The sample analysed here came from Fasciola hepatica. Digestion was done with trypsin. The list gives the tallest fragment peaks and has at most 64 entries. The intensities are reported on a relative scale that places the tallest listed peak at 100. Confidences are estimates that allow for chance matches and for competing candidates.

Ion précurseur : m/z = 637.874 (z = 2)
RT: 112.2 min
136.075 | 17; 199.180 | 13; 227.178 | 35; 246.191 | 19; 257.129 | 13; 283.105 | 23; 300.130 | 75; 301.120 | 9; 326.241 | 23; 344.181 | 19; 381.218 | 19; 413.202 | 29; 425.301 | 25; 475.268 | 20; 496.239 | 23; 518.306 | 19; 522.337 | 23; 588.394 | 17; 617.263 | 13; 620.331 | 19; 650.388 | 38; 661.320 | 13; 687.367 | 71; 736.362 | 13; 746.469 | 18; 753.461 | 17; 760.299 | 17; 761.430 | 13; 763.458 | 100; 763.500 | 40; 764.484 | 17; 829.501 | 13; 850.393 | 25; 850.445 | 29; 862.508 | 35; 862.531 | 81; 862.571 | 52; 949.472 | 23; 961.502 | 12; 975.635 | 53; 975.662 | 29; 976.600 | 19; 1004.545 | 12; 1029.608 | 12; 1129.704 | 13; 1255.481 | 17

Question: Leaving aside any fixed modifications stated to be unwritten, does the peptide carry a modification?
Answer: None.

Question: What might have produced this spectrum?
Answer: {"GNQLVIQYLVK": "99%"}

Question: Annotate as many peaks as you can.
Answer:
- imm(Y), 136.08
- b3-NH3, 283.11
- b3, 300.13
- y4, 522.34
- y5, 650.39
- y6, 763.46
- y7, 862.53
- y8, 975.64

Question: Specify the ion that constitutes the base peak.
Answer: m/z: 763.458 | Ion: y6 | Description: the last 6 residues (IQYLVK), charge 1+